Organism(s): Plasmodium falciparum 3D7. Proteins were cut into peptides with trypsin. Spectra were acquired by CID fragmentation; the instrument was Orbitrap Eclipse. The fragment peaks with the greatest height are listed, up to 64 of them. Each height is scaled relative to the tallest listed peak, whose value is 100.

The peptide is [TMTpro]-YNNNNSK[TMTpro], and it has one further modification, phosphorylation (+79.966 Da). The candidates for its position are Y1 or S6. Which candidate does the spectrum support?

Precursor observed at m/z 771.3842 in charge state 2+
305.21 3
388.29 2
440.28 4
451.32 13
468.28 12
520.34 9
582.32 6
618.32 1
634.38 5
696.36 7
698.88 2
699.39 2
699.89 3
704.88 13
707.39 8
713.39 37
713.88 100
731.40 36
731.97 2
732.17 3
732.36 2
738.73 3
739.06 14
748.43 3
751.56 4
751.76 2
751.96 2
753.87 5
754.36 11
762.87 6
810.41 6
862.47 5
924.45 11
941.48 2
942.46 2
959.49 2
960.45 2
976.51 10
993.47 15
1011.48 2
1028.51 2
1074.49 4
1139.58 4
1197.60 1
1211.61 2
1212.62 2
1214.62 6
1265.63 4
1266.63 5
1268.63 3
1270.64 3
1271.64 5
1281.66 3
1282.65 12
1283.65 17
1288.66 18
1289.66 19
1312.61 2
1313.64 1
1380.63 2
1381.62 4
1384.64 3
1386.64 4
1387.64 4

S6 carries the modification: [TMTpro]-YNNNNS[Phospho]K[TMTpro]. Fits S6, not Y1: b1 at 468.28, b3 at 696.36 and b5 at 924.45.

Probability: 99%
Labelled peaks:
451.32,y1
618.32,y2
732.36,y3
960.45,y5
1074.49,y6
468.28,b1
582.32,b2
696.36,b3
810.41,b4
924.45,b5
520.34,y2-H3PO4
634.38,y3-H3PO4
748.43,y4-H3PO4
862.47,y5-H3PO4
976.51,y6-H3PO4
993.47,b6-H3PO4
440.28,a1
762.87,precursor-NH3^2+
305.21,tag ion